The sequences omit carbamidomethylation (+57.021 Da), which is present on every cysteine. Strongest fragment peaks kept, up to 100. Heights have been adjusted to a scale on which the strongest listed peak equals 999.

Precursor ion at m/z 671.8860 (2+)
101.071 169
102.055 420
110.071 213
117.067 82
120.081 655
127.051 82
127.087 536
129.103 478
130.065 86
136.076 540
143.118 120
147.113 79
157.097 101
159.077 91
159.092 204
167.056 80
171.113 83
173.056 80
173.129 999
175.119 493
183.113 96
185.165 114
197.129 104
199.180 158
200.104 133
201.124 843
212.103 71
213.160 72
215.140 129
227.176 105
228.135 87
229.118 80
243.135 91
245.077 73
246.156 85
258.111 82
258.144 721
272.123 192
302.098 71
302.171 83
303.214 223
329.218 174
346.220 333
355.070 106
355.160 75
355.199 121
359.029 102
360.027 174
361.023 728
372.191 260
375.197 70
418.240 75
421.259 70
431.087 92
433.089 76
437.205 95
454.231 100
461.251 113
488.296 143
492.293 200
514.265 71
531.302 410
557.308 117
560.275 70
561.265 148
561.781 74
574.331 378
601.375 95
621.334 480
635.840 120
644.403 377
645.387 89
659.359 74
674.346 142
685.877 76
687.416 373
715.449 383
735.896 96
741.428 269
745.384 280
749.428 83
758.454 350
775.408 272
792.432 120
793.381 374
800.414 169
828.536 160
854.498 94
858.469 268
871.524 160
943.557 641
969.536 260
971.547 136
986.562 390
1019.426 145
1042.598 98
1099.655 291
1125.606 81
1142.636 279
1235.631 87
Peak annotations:
ion	m/z
y1	175.119
y2	346.220
y3	461.251
y4	574.331
y5	687.416
y6	758.454
y8	986.562
b2	201.124
b3	258.144
y4-NH3	557.308
y6-NH3	741.428
y8-NH3	969.536
b2-H2O	183.113
b5-H2O	454.231
a2	173.129
internal-GVD	272.123
Match: SLGVDLAIIDK[+43.0058]R [0.90]
Modifications: carbamylation on K11
Precursor error: -3.1 ppm
Explained intensity: 29%
Source protein: Ribose-phosphate pyrophosphokinase (prs, Q9HVC5)
Location: 183-194
Observed mass: 1341.757 Da
Residues whose order the peaks leave open: S1-L2, D5-L6

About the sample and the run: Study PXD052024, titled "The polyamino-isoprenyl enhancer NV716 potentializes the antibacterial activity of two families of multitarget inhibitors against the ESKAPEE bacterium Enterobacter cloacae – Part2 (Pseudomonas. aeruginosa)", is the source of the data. The origin of the sample is Pseudomonas aeruginosa BWHPSA046. Proteolysis was carried out with trypsin. MS used: Q Exactive Plus. Processing: isotope clusters collapsed and converted to charge 1; other peaks left as measured.